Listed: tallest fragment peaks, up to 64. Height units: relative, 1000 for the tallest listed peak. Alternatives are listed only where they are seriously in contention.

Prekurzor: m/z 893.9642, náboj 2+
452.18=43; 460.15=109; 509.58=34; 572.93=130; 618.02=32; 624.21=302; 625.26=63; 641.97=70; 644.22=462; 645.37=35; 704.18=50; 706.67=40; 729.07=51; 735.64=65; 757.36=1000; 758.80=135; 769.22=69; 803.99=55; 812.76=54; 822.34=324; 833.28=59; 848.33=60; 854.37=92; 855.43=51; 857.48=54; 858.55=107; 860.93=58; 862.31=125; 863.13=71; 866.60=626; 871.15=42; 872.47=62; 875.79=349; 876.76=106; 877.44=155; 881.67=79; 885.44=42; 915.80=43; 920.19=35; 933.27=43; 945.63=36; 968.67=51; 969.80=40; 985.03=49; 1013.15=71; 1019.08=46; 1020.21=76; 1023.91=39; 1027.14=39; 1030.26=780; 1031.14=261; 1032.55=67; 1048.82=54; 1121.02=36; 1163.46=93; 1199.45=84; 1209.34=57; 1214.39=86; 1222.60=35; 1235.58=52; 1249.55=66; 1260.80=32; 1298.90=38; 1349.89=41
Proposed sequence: [+229.1629]-DDLAIPPPDYGAASR (0.99)
Modifications: a TMT 6/10/11-plex tag on the N-terminus; Matched intensity: 44%; Bond coverage: 6 of 14; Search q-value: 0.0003; Source protein: BAR/IMD domain-containing adapter protein 2 (BAIAP2, Q9UQB8); Position in protein: 462-476; Organism: Homo sapiens; Neutral mass: 1785.914 Da
Matched peaks:
452.18=43 [?]; 460.15=109 [b2]; 509.58=34 [?]; 572.93=130 [?]; 618.02=32 [?]; 624.21=302 [y6]; 625.26=63 [y6 M+1]; 641.97=70 [?]; 644.22=462 [b4]; 645.37=35 [b4 M+1]; 704.18=50 [?]; 706.67=40 [?]; 729.07=51 [?]; 735.64=65 [?]; 757.36=1000 [b5]; 758.80=135 [?]; 769.22=69 [?]; 803.99=55 [?]; 812.76=54 [?]; 822.34=324 [?]; 833.28=59 [?]; 848.33=60 [?]; 854.37=92 [b6]; 855.43=51 [b6 M+1]; 857.48=54 [?]; 858.55=107 [?]; 860.93=58 [?]; 862.31=125 [?]; 863.13=71 [?]; 866.60=626 [?]; 871.15=42 [?]; 872.47=62 [?]; 875.79=349 [?]; 876.76=106 [?]; 877.44=155 [?]; 881.67=79 [?]; 885.44=42 [?]; 915.80=43 [?]; 920.19=35 [?]; 933.27=43 [?]; 945.63=36 [?]; 968.67=51 [?]; 969.80=40 [?]; 985.03=49 [?]; 1013.15=71 [?]; 1019.08=46 [?]; 1020.21=76 [?]; 1023.91=39 [?]; 1027.14=39 [?]; 1030.26=780 [y10]; 1031.14=261 [y10 M+1]; 1032.55=67 [?]; 1048.82=54 [?]; 1121.02=36 [?]; 1163.46=93 [b9]; 1199.45=84 [?]; 1209.34=57 [?]; 1214.39=86 [y12]; 1222.60=35 [?]; 1235.58=52 [?]; 1249.55=66 [?]; 1260.80=32 [?]; 1298.90=38 [?]; 1349.89=41 [?]

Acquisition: Organism of origin: Homo sapiens. Experimental condition: material: cells (streptavidin-enriched proximity-labeled proteins); genotype: doxycycline-inducible AT1R-APEX overexpression; extract: biotin-streptavidin enrichment; method: TMT multiplexed labeling, Orbitrap. Protease used: trypsin. The data were collected using CID fragmentation. Low-resolution MS/MS; allow 0.5 m/z on fragment masses.